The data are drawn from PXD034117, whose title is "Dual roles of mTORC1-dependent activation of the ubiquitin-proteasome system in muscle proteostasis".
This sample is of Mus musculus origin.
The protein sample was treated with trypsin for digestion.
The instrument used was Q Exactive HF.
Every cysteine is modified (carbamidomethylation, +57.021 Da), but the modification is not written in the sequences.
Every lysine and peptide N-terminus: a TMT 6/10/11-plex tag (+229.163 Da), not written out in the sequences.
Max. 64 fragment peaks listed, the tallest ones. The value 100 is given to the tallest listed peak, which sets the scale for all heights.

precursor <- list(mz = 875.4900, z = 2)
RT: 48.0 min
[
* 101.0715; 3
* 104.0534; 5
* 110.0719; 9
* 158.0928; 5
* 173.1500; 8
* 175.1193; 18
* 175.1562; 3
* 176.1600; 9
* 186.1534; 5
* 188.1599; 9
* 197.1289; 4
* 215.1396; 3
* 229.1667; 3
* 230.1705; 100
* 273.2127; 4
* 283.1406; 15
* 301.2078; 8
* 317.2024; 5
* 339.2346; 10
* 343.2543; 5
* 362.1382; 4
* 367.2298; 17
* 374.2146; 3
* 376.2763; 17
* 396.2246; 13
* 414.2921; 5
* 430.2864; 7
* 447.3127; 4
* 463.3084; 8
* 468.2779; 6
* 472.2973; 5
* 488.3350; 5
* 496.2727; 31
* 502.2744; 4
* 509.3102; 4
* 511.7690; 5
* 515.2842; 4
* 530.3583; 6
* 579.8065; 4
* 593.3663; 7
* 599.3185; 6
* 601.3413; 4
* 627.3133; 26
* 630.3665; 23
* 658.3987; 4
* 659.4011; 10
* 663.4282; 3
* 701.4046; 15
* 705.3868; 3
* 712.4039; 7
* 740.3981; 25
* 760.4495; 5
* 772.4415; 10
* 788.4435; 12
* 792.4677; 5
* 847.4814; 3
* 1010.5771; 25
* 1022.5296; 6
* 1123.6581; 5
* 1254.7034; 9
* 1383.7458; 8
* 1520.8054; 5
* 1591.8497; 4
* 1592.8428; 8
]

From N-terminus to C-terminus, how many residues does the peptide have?
The peptide has 13 residues.

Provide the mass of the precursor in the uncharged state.
1748.965 Da, obtained as 2 × (m/z − 1.00728).

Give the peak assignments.
175.1193 [y1 +R]; 374.2146 [y3 +AQ]; 502.2744 [y4 +Q]; 1010.5771 [y9]; 1123.6581 [y10 +L]; 1254.7034 [y11 +M]; 1383.7458 [y12 +E]; 367.2298 [b1 +H]; 496.2727 [b2 +E]; 627.3133 [b3 +M]; 740.3981 [b4 +L]; 1022.5296 [b7 +PAN]; 511.7690 [b7(2+)]; 158.0928 [y1-17]; 339.2346 [a1]; 468.2779 [a2]; 599.3185 [a3]; 712.4039 [a4]; 283.1406 [PAN internal]; 396.2246 [LPAN internal]; 509.3102 [PANLI internal]; 101.0715 [Imm-Q]; 104.0534 [Imm-M]; 110.0719 [Imm-H]; 230.1705 [tag ion]

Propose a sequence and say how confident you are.
HEMLPANLIQAQR
Estimated confidence: confident
Not ruled out: n/a

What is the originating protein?
6-phosphogluconate dehydrogenase, decarboxylating (Pgd, Q9DCD0), residues 435 to 447.

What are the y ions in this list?
y1, y3, y4, y9, y10, y11 and y12.

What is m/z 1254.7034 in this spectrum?
The peak at m/z 1254.7034 is the ion y11, which here means the last 11 residues (MLPANLIQAQR), charge 1+.